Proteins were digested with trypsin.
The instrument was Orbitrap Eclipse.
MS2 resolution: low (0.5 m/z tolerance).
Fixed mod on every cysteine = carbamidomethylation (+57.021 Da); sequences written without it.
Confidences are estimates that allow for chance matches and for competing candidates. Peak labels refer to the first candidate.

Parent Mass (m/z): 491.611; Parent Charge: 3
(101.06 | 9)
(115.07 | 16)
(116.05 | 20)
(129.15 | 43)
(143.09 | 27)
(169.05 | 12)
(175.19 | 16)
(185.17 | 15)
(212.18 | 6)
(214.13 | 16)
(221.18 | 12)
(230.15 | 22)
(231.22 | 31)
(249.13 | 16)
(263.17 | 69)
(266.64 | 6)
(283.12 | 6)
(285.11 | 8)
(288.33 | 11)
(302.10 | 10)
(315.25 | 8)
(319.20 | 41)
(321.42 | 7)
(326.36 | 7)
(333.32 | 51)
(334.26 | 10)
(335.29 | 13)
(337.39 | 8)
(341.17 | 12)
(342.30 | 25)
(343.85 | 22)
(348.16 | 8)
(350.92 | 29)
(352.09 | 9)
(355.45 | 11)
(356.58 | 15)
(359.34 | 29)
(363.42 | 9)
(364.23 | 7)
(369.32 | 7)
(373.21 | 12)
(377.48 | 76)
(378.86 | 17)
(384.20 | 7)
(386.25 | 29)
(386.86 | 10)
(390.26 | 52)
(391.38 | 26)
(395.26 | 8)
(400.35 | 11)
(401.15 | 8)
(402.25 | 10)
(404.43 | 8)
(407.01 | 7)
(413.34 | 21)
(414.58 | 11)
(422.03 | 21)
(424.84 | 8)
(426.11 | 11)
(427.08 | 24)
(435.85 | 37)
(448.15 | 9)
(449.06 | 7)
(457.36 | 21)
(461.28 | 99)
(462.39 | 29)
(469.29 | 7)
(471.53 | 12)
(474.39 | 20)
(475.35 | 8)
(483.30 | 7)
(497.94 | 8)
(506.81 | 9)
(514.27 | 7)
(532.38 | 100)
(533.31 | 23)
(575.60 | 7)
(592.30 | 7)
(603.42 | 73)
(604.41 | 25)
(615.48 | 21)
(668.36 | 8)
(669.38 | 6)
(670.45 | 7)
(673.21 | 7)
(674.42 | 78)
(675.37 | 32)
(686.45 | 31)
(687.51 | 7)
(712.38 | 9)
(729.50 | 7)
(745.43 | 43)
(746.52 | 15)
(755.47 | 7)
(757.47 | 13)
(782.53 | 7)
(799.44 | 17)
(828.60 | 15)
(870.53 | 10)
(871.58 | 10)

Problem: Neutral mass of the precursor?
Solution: 1471.811 Da, obtained as 3 × (m/z − 1.00728).

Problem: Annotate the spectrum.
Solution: 175.19 [y1]; 212.18 [b2-H2O]; 230.15 [b2]; 231.22 [y5++]; 319.20 [y3]; 373.21 [y9++ or y4-NH3]; 390.26 [y4]; 400.35 [b7++]; 435.85 [b8++]; 461.28 [y5]; 462.39 [y5 13C]; 469.29 [b4-H2O]; 471.53 [b9++]; 506.81 [b10++]; 514.27 [y6-H2O]; 532.38 [y6]; 533.31 [y6 13C]; 603.42 [y7]; 604.41 [y7 13C]; 615.48 [b5]; 674.42 [y8]; 675.37 [y8 13C]; 745.43 [y9]; 746.52 [y9 13C]; 782.53 [b7-NH3]; 799.44 [b7]; 870.53 [b8]

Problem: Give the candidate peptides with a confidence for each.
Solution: {"KTKEQIAAAAAAGSR": "confident, 99%"}

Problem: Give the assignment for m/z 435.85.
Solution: m/z 435.85 is identified as b8++, representing the first 8 residues (KTKEQIAA), charge 2+.

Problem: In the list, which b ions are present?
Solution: b2, b5, b7, b8, b9 and b10.

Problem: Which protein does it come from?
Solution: 40S ribosomal protein S25 (RPS25, S8GAY1), residues 60 to 74.